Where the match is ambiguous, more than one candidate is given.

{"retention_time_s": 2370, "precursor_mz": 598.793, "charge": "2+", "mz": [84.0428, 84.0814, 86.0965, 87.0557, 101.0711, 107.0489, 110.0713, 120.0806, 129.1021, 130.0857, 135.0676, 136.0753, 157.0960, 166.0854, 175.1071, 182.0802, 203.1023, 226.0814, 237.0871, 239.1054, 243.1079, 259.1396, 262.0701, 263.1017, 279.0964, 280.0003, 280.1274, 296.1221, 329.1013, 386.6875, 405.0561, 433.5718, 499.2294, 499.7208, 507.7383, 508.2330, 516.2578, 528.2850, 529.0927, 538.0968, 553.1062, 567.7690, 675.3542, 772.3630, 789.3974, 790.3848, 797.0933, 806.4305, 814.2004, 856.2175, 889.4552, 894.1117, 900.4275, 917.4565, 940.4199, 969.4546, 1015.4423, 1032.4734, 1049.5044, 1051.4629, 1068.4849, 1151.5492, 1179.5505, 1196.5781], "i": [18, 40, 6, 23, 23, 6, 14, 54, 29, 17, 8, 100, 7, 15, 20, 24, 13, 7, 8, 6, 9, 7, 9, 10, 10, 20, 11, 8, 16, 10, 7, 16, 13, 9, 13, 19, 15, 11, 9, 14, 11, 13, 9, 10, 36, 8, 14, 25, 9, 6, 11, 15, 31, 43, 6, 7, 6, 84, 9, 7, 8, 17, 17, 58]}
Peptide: KQRDFNQNF
How sure: 99%
Elemental formula: C52H77N17O16; Calculated monoisotopic mass: 1195.5734 Da; Bond coverage: 7 of 8; Species: Homo sapiens; Neutral mass: 1195.571 Da; Order taken from the database: R3-D4
Peak labels: y1 (166.0854), y2 (280.1274), y7 (940.4199), y8 (1068.4849), b4 (528.2850), b5 (675.3542), b6 (789.3974), b7 (917.4565), b8²⁺ (516.2578), y2-NH3 (263.1017), y8-NH3 (1051.4629), b6-NH3 (772.3630), b6-NH3²⁺ (386.6875), b7-NH3 (900.4275), b8-NH3²⁺ (507.7383), a7 (889.4552), p (1196.5781), immonium Q-NH3 (84.0428), immonium K-NH3 (84.0814), immonium N (87.0557), immonium Q (101.0711), immonium F (120.0806)

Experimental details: The sample was prepared from Homo sapiens. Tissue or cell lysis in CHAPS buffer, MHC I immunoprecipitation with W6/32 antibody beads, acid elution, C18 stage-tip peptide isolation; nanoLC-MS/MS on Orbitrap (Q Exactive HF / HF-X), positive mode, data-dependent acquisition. Sample details: extract: MHC class I immunoprecipitated peptides. Digestion: none; peptides measured without protease treatment.